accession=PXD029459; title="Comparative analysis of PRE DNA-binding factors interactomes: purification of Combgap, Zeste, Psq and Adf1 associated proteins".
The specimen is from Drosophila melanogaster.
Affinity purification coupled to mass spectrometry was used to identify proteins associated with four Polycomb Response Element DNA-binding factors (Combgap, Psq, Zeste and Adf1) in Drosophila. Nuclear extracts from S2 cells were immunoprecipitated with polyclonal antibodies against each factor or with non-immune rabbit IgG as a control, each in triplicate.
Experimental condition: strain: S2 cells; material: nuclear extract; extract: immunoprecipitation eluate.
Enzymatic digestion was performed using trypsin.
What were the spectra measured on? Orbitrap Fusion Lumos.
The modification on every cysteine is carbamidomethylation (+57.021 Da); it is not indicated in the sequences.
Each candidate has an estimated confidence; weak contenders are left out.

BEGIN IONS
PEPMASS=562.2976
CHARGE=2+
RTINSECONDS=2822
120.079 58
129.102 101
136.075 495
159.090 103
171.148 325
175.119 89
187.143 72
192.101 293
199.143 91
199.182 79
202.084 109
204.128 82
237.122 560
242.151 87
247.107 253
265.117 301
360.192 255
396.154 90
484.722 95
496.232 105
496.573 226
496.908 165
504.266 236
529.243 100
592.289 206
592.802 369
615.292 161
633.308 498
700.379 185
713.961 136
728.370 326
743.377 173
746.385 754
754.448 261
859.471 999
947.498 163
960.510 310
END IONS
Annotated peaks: 504.266 [y4], 633.308 [y5], 746.385 [y6], 859.471 [y7], 960.510 [y8], 265.117 [b2], 615.292 [y5-H2O], 728.370 [y6-H2O], 247.107 [b2-H2O], 360.192 [b3-H2O], 237.122 [a2], 136.075 [Imm-Y]
Candidate sequences:
#1 YTLLEKDEL, 0.99
Formula: C51H82N10O18
Monoisotopic mass: 1122.5809 Da
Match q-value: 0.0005
Protein: Endoplasmic reticulum protein 44, isoform A (ERp44, Q95TL8)
Position in protein: 404-412
Observed mass: 1122.581 Da
Stretches of unproven order: K6-L9